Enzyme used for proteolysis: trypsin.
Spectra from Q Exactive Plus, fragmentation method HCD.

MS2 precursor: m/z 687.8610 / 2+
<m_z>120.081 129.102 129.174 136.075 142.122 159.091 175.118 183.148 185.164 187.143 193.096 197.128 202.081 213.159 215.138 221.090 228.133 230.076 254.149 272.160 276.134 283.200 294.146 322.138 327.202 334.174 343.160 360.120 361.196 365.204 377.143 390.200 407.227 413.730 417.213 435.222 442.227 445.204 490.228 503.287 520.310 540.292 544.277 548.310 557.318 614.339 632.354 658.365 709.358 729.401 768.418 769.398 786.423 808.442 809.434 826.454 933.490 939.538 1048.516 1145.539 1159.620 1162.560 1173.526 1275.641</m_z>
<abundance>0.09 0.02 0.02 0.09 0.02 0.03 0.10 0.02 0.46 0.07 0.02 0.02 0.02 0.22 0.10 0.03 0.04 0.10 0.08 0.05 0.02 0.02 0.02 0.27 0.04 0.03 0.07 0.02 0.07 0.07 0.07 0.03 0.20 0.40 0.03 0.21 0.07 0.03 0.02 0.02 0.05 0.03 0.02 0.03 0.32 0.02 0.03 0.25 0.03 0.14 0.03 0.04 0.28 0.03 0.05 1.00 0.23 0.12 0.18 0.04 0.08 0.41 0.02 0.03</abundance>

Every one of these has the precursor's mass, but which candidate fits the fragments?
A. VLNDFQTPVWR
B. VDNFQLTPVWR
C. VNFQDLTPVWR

Choice A (VLNDFQTPVWR).

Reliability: 0.99
Ions assigned: 175.12 = y1, 361.20 = y2, 557.32 = y4, 658.37 = y5, 786.42 = y6, 933.49 = y7, 1048.52 = y8, 1162.56 = y9, 1275.64 = y10, 213.16 = b2, 327.20 = b3, 442.23 = b4, 540.29 = y4-NH3, 768.42 = y6-H2O, 769.40 = y6-NH3, 1145.54 = y9-NH3, 185.16 = a2, 197.13 = internal PV, 202.08 = internal ND-CO, 228.13 = internal LN, 230.08 = internal ND, 276.13 = internal FQ, 343.16 = internal LND, 377.14 = internal NDF, 490.23 = internal LNDF, 120.08 = imm. F, 159.09 = imm. W
Probable second peptide in the scan: ITGYLPPGGPFVR, charge 2, m/z 687.38; its peaks: 215.14 = b2, 272.16 = b3, 435.22 = b4, 729.40 = y7, 826.45 = y8, 939.54 = y9, 1159.62 = y11